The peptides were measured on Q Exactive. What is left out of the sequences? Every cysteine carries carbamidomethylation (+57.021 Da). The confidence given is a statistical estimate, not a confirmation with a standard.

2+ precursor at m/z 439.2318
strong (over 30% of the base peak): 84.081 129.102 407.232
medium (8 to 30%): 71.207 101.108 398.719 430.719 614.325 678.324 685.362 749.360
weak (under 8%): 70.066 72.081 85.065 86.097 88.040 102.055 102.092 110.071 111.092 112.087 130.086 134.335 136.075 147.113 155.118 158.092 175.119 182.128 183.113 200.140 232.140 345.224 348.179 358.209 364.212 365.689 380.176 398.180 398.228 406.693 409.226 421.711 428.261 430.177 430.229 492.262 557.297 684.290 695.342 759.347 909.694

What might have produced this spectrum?
KAGEM(ox)LGR (confidence 99%)

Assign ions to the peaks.
84.08 immonium K-NH3; 86.10 immonium L/I; 101.11 a1; 102.06 immonium E; 112.09 immonium R-NH3; 158.09 y1-NH3; 175.12 y1; 182.13 b2-H2O; 183.11 b2-NH3; 200.14 b2; 232.14 y2; 345.22 y3; 407.23 p-CH4SO++; 428.26 y4-CH4SO; 430.23 p-H2O++; 430.72 p-NH3++; 492.26 y4; 557.30 y5-CH4SO; 614.33 y6-CH4SO; 678.32 y6; 685.36 y7-CH4SO; 749.36 y7

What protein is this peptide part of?
N-acetyl-D-glucosamine kinase (NAGK, Q9UJ70), residues 237 to 244.

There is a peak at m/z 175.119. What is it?
The ion observed at m/z 175.119 is y1. It represents the last residue (R), charge 1+.